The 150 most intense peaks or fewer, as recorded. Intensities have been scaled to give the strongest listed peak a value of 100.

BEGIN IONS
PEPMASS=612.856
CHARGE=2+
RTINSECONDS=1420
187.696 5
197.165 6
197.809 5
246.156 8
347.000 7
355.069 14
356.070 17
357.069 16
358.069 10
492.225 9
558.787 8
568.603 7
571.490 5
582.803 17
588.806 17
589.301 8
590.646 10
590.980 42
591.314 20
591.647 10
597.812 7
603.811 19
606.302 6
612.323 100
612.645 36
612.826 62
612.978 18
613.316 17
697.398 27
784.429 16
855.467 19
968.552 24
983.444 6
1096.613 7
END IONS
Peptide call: KQIASPAPAVSR (highly likely)
Modifications: none
Elemental formula: C53H93N17O16
Calculated mass: 1223.6986 Da
Explained intensity: 15%
Bonds covered: 5 of 11
Source protein: Meiotically up-regulated protein Msb1/Mug8 domain-containing protein (CTHT_0057410, G0SCJ0)
Position in protein: 960-971
Taxon: Chaetomium thermophilum
Interpreted peaks: y7 at 697.398 | y8 at 784.429 | y9 at 855.467 | y10 at 968.552 | y11 at 1096.613

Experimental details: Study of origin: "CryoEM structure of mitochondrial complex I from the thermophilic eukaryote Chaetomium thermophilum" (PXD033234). The sample originates from Thermochaetoides thermophila. The sample: material: purified mitochondrial complex I. Digestion: trypsin. For these measurements the instrument was Orbitrap Fusion Lumos and fragmentation was done by HCD.